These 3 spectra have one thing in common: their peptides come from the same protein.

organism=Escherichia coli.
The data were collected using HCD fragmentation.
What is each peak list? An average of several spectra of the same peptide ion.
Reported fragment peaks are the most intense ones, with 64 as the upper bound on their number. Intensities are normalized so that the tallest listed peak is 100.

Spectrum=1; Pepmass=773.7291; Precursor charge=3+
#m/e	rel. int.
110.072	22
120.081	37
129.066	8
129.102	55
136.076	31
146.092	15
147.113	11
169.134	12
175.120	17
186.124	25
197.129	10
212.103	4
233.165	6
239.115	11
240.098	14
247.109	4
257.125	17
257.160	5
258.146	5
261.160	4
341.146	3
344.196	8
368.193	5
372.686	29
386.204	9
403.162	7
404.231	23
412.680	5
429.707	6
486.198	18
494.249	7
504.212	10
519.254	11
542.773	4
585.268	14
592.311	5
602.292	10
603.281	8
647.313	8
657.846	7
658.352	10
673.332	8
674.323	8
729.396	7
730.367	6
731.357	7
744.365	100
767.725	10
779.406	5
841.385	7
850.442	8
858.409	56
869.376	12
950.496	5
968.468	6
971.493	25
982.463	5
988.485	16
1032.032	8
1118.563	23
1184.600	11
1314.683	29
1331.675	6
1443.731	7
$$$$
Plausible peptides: {"QQYTVAGKEPVFINPQDASAR": "99%"}
Fragment ions: 175.120 is y1, 404.231 is y4, 519.254 is y5, 647.313 is y6, 744.365 is y7, 372.686 is y7 2+, 858.409 is y8, 429.707 is y8 2+, 971.493 is y9, 1118.563 is y10, 1314.683 is y12, 657.846 is y12 2+, 1443.731 is y13, 850.442 is y16 2+, 950.496 is y18 2+, 1032.032 is y19 2+, 257.125 is b2, 841.385 is y8-NH3, 239.115 is b2-H2O, 240.098 is b2-NH3, 403.162 is b3-NH3, 504.212 is b4-NH3, 602.292 is b5-H2O, 603.281 is b5-NH3, 673.332 is b6-H2O, 674.323 is b6-NH3, 988.485 is b9-NH3, 494.249 is b9-H2O 2+, 542.773 is b10-H2O 2+, 1184.600 is b11-NH3, 592.311 is b11-H2O 2+, 1331.675 is b12-NH3, 779.406 is b14-H2O 2+, 767.725 is p-H2O 3+, 129.066 is int AG, 169.134 is int PV-CO, 186.124 is int GK, 197.129 is int PV, 212.103 is int NP, 233.165 is int FI-CO, 257.160 is int AGK, 258.146 is int KE, 261.160 is int FI, 341.146 is int PQD, 344.196 is int PVF, 386.204 is int AGKE, 120.081 is Imm-F, 136.076 is Imm-Y, 658.352 is y12 2+ iso1

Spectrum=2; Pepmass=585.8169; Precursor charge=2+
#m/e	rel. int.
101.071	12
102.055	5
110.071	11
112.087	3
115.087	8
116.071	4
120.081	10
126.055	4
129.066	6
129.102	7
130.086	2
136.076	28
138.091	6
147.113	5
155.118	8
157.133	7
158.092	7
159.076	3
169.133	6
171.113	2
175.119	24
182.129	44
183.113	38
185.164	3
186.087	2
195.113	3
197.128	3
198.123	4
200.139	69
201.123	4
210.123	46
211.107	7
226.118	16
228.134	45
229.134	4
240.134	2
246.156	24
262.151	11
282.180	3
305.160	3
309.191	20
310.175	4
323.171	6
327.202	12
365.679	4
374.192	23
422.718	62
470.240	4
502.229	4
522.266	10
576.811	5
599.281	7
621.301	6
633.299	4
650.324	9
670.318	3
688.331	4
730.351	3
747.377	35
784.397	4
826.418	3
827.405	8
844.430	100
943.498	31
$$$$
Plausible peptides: {"QVVPPQFEAR": "99%"}
Fragment ions: 175.119 is y1, 246.156 is y2, 522.266 is y4, 650.324 is y5, 747.377 is y6, 374.192 is y6 2+, 844.430 is y7, 422.718 is y7 2+, 943.498 is y8, 228.134 is b2, 327.202 is b3, 158.092 is y1-NH3, 633.299 is y5-NH3, 730.351 is y6-NH3, 365.679 is y6-NH3 2+, 826.418 is y7-H2O, 827.405 is y7-NH3, 210.123 is b2-H2O, 211.107 is b2-NH3, 309.191 is b3-H2O, 310.175 is b3-NH3, 101.071 is a1, 200.139 is a2, 576.811 is p-H2O 2+, 169.133 is int VP-CO, 195.113 is int PP, 197.128 is int VP, 198.123 is int PQ-CO, 226.118 is int PQ, 323.171 is int PPQ, 470.240 is int PPQF, 502.229 is int PQFE, 599.281 is int PPQFE, 670.318 is int PPQFEA, 102.055 is Imm-E, 112.087 is Imm-R-NH3, 120.081 is Imm-F, 229.134 is b2 iso1

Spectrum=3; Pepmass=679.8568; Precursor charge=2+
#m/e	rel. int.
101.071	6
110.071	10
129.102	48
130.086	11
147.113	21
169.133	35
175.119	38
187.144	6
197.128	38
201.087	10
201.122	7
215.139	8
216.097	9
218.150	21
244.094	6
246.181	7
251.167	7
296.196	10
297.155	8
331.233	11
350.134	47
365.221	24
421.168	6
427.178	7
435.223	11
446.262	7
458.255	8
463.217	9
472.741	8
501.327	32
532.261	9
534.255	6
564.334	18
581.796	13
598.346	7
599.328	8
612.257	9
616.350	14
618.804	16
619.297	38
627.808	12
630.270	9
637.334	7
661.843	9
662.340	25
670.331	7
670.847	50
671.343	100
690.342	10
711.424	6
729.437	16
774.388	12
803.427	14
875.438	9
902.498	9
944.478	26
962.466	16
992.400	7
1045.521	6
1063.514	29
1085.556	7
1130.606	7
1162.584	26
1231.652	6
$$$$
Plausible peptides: {"PVVTSTHEYLGR": "99%"}
Fragment ions: 175.119 is y1, 637.334 is y5, 774.388 is y6, 875.438 is y7, 962.466 is y8, 1063.514 is y9, 532.261 is y9 2+, 1162.584 is y10, 581.796 is y10 2+, 197.128 is b2, 296.196 is b3, 169.133 is a2, 670.847 is p-H2O 2+, 671.343 is p-NH3 2+, 201.122 is int VT, 463.217 is int EYLG, 110.071 is Imm-H

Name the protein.
Trimethylamine-N-oxide reductase 1 (torA, P33225).

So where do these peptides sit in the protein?
PVVTSTHEYLGR (270-281), QVVPPQFEAR (552-561), QQYTVAGKEPVFINPQDASAR (713-733).

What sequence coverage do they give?
43 of the 848 residues, or 5%.